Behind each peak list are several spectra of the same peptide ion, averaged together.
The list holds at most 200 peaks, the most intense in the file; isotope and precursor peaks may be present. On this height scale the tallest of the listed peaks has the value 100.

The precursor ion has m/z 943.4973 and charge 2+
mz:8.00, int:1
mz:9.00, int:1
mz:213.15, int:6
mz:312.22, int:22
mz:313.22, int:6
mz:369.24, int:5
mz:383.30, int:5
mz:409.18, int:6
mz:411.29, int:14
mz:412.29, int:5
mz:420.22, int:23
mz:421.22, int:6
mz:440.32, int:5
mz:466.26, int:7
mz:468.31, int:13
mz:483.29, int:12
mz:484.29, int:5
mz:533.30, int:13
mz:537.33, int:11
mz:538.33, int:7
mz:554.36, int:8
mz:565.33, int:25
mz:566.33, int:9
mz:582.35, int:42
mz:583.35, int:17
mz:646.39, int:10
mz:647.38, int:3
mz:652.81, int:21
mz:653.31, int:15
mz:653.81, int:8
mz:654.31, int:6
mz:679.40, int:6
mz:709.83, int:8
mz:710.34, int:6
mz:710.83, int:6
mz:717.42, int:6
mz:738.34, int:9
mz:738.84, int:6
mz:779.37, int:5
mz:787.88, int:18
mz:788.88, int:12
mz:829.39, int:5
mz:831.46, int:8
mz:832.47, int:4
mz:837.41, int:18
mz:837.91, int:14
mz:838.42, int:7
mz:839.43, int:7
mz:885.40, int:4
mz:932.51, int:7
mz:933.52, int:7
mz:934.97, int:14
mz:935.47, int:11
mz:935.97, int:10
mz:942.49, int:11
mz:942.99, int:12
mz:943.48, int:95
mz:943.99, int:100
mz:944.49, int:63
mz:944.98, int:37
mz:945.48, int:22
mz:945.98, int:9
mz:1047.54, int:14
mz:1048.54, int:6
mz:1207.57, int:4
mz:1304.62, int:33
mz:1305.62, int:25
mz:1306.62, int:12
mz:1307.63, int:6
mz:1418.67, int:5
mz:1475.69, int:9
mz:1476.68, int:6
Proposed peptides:
1. VLVVGNPC[Carbamidomethyl]N[Deamidated]TNALIC[Carbamidomethyl]LK - firm
Formula: C81H140N22O25S2; Monoisotopic mass: 1884.9801 Da; Share of listed intensity explained: 88%; Backbone bonds with an ion: 13 of 16; Source protein: Malate dehydrogenase [NADP], chloroplastic (P15719); Residues: 211-227; Protein's organism: Zea mays
Explained peaks: 943.99 parent(2+) M+1; 943.48 parent(2+); 944.49 parent(2+) M+2; 582.35 b6; 944.98 parent(2+) M+3; 1304.62 y11; 565.33 b6-17; 1305.62 y11 M+1; 420.22 y3; 312.22 b3; 652.81 y11(2+); 837.41 y15(2+); 787.88 y14(2+); 583.35 b6 M+1; 653.31 y11(2+) M+1; 411.29 b4; 837.91 y15(2+) M+1; 934.97 parent-17(2+); 1047.54 y9; 533.30 y4; 468.31 b5; 1306.62 y11 M+2; 935.47 parent-17(2+) M+1; 935.97 parent-17(2+) M+2; 646.39 y5; 1475.69 y13; 566.33 b6-17 M+1; 738.34 y13(2+); 831.46 y7; 709.83 y12(2+); 653.81 y11(2+) M+2; 554.36 a6; 838.42 y15(2+) M+2; 932.51 y8; 839.43 b8; 933.52 y8 M+1; 710.34 y12(2+) M+1; 421.22 y3 M+1; 710.83 y12(2+) M+2; 313.22 b3 M+1; 738.84 y13(2+) M+1; 717.42 y6; 1476.68 y13 M+1; 679.40 b7; 213.15 b2; 1307.63 y11 M+3; 654.31 y11(2+) M+3; 1048.54 y9 M+1; 369.24 internal-LVVG; 383.30 a4; 779.37 y14-17(2+); 1418.67 y12; 440.32 a5; 412.29 b4 M+1; 832.47 y7 M+1; 1207.57 y10; 647.38 y5 M+1

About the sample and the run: Organism: Zea mays. Fragmentation: CID.